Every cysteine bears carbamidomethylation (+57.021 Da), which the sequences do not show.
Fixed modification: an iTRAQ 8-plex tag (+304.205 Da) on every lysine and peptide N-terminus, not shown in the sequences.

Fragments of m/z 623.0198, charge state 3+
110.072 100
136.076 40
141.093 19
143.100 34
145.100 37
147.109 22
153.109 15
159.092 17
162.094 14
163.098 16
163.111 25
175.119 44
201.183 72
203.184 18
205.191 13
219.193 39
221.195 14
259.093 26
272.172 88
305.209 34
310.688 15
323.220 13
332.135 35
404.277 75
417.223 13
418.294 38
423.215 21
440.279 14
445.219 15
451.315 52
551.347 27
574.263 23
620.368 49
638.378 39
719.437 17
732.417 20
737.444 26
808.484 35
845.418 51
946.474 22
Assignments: {"y1": 175.119, "y2": 272.172, "y7": 845.418, "y7 2+": 423.215, "y8": 946.474, "b1": 404.277, "b2": 551.347, "b3": 638.378, "b4": 737.444, "b5": 808.484, "b3-H2O": 620.368, "b4-H2O": 719.437, "internal-PD(-18.01)H": 332.135, "internal-PD(-18.01)HL": 445.219, "internal-PD(-18.01)HLE": 574.263, "Imm-H": 110.072, "cleaved tag": 305.209}
Interpretation: VFSVAITPD(-18.01)HLEPR
Chance of being right: 0.45
Runners-up: VFSVAITPDHLE(-18.01)PR - 0.40
The fragments leave the site open.
Species: Homo sapiens | Observed mass: 1866.038 Da

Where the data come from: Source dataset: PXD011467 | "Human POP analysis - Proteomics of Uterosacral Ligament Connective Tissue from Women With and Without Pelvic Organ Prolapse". The material is from Homo sapiens. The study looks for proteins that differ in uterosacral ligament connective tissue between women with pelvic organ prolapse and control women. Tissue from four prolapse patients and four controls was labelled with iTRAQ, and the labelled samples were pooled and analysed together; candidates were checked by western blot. Recorded for this sample: material: uterosacral ligament connective tissue. The sample was digested using trypsin. The spectra were recorded on Q Exactive.